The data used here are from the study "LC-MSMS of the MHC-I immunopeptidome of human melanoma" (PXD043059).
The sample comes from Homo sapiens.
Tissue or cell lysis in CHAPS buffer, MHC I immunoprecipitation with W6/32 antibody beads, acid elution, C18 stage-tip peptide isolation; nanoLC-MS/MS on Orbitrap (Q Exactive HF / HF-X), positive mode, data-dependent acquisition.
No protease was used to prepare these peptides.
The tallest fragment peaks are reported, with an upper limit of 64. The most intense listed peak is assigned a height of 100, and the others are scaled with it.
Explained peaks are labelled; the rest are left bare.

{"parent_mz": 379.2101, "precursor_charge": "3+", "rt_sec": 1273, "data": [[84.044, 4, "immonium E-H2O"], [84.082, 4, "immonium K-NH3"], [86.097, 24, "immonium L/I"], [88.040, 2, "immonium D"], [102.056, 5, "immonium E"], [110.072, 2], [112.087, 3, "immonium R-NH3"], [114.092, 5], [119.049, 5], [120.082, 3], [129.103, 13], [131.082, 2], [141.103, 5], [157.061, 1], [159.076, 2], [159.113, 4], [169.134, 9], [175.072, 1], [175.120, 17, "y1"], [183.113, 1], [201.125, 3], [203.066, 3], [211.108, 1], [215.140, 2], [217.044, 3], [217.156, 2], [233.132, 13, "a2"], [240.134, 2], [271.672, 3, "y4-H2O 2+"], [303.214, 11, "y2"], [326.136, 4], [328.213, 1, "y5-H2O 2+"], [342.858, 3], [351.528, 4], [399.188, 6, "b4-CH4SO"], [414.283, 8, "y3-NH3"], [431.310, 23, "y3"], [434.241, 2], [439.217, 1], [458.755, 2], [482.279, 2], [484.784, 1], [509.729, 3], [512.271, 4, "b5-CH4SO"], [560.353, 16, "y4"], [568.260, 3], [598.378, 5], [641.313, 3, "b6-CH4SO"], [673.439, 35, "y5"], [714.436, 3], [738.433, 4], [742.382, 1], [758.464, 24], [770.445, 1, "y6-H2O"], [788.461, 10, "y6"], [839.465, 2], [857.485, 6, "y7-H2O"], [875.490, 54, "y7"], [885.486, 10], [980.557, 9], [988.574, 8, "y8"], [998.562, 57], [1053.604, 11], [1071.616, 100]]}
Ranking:
1. M[Oxidation]ISDIEKKR - confident
Mods: oxidation on M1; Molecular formula: C47H86N14O16S; Error: +1.6 ppm; Bond coverage: 8 of 8; Protein: Centromere protein U (CENPU, Q71F23); Observed mass: 1134.608 Da